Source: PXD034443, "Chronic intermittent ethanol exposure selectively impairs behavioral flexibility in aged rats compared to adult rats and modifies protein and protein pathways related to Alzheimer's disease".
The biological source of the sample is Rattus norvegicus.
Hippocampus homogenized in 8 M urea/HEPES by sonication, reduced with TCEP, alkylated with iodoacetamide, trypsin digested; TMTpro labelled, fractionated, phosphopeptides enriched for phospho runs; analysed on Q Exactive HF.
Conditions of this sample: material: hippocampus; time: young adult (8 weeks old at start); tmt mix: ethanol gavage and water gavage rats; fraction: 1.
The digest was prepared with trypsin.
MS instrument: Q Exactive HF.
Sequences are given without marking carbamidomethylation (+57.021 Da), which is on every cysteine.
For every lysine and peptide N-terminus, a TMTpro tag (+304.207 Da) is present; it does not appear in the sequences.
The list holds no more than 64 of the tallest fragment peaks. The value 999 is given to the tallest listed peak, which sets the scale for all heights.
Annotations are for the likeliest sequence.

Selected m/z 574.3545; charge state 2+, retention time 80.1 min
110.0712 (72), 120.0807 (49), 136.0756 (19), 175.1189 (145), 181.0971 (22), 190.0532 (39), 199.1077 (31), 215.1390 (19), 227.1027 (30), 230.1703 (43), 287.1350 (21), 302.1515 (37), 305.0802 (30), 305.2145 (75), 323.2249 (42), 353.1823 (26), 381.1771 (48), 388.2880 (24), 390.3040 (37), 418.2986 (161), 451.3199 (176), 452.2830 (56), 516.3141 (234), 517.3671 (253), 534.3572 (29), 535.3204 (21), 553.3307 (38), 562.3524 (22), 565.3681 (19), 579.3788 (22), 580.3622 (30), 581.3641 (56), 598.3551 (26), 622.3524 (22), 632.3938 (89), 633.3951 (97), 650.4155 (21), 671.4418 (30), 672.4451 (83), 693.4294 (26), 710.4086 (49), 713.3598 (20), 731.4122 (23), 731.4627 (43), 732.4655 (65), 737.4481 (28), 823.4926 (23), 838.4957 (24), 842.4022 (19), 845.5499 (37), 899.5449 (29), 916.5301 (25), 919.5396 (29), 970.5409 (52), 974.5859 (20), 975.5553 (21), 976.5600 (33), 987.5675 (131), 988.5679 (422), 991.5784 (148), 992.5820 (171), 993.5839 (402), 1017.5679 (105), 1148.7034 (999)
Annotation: 175.1189 y1 | 287.1350 y2-NH3 | 305.2145 cleaved tag | 390.3040 a1 | 418.2986 b1 | 516.3141 y4 | 517.3671 b2 | 632.3938 b3 | 731.4627 b4
Putative peptide: LVDVLER
How sure: 0.90
Modifications: only the fixed ones; Formula: C45[13C]7H91N11[15N]2O15; Monoisotopic mass: 1146.6933 Da; Precursor error: +1.0 ppm; Matched intensity: 20%; Bond coverage: 5 of 6; Protein match: Beta-1,4 N-acetylgalactosaminyltransferase 1 (B4galnt1, Q10468); Taxon: Rattus norvegicus; Neutral mass: 1146.694 Da